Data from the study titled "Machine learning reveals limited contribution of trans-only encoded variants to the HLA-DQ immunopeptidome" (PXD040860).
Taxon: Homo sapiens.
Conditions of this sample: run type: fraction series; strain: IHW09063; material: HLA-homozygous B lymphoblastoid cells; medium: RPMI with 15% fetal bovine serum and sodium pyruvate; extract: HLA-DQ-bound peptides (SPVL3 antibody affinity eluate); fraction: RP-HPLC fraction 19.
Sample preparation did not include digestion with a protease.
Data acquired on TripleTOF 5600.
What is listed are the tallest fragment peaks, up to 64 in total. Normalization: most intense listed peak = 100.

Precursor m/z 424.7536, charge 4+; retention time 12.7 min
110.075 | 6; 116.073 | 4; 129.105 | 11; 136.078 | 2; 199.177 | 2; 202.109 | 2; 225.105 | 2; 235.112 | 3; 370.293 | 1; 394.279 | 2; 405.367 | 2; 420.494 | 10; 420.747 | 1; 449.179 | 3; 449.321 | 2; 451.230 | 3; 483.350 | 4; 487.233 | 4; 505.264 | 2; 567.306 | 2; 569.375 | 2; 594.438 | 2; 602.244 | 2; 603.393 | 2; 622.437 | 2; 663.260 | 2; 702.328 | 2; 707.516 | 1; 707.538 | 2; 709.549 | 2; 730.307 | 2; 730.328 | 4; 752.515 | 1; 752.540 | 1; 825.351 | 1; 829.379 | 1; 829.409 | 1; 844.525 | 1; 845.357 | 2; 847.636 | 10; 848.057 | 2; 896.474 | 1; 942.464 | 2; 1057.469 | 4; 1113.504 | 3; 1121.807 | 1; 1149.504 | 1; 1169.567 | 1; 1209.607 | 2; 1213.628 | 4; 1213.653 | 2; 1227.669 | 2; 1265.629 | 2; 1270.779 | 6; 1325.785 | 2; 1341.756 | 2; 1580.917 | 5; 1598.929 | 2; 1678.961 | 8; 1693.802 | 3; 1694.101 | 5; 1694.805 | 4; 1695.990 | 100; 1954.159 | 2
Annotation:
* 116.07 = y1
* 487.23 = y4
* 602.24 = y5
* 730.33 = y6
* 845.36 = y7
* 1213.63 = y11
* 1341.76 = y12
* 483.35 = b4
* 752.54 = b7
* 1580.92 = b14
* 235.11 = y4-H2O++
* 622.44 = b6-NH3
* 420.49 = prec-NH3++++
* 1695.99 = prec
* 420.75 = prec-NH3++++ iso1
Proposed sequence: KLIKGVIVDKDFSHP
Probability correct: 0.99
Matched intensity: 53%
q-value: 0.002
Observed mass: 1694.985 Da